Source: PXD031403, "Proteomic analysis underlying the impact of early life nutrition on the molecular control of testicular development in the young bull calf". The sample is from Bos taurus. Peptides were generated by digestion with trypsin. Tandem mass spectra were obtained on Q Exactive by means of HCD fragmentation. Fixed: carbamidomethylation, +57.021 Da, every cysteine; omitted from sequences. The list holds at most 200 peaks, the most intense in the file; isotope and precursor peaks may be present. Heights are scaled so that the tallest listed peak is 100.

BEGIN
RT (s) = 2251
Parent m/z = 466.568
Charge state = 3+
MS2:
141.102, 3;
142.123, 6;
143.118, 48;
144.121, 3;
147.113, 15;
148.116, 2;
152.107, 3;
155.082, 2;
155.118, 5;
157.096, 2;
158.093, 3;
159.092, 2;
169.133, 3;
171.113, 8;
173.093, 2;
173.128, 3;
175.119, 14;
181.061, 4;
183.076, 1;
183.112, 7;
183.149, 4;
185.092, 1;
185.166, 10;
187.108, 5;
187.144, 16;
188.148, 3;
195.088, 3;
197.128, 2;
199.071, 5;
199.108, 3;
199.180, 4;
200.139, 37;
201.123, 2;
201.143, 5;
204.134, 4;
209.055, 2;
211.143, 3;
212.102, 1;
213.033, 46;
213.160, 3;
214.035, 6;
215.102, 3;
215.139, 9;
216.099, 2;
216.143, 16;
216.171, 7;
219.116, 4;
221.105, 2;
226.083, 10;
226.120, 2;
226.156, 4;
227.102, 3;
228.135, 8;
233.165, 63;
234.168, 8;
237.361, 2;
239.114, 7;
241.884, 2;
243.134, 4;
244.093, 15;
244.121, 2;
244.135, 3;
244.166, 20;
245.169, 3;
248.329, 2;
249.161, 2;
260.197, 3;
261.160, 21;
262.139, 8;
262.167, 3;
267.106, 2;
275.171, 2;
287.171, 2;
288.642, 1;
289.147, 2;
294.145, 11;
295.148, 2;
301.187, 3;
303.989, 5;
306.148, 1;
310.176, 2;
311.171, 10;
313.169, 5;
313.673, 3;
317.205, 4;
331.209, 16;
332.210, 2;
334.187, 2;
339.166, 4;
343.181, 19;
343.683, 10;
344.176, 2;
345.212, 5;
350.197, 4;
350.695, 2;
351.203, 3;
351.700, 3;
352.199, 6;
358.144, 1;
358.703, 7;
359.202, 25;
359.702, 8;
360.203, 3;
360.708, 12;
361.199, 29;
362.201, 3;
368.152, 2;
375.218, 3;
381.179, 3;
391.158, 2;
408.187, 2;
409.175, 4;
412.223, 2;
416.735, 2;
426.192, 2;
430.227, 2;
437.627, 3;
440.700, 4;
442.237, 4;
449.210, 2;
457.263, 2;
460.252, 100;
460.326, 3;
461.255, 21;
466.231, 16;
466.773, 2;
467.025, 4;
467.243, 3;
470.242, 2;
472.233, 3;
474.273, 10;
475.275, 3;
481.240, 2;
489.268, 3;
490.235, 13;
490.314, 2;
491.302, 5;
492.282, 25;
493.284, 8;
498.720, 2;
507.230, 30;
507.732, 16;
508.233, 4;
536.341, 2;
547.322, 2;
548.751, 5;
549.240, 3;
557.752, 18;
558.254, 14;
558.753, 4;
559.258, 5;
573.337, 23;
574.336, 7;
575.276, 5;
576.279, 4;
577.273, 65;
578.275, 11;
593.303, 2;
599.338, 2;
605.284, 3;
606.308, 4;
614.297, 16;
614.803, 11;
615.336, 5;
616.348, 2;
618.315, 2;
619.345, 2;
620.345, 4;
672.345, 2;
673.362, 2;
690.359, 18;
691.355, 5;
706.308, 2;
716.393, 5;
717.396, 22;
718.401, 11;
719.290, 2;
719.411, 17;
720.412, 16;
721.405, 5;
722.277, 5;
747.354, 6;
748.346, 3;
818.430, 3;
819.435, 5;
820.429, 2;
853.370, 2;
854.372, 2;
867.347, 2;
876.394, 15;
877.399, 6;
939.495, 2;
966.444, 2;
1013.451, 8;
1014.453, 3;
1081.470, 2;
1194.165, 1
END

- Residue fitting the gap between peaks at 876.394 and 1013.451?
  The observed gap, 137.057, agrees with the residue mass of histidine (H), 137.059.

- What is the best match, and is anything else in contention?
  GLITHEEENLDK
Probability: 99%

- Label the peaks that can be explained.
  147.113,y1 +K
262.139,y2 +D
375.218,y3 +L
489.268,y4 +N
618.315,y5 +E
747.354,y6 +E
876.394,y7 +E
1013.451,y8 +H
507.230,y8²⁺
557.752,y9²⁺ +T
614.297,y10²⁺ +I
171.113,b2 +GL
472.233,y4-NH3
498.720,y8-NH3²⁺
548.751,y9-H2O²⁺
549.240,y9-NH3²⁺
605.284,y10-H2O²⁺
143.118,a2
144.121,a2 13C
148.116,y1 13C
507.732,y8²⁺ 13C
508.233,y8²⁺ 13C2
558.254,y9²⁺ 13C
558.753,y9²⁺ 13C2
559.258,y9²⁺ 13C3
614.803,y10²⁺ 13C
877.399,y7 13C
1014.453,y8 13C

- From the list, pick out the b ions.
  b2.

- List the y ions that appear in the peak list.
  y1, y2, y3, y4, y5, y6, y7, y8, y9 and y10.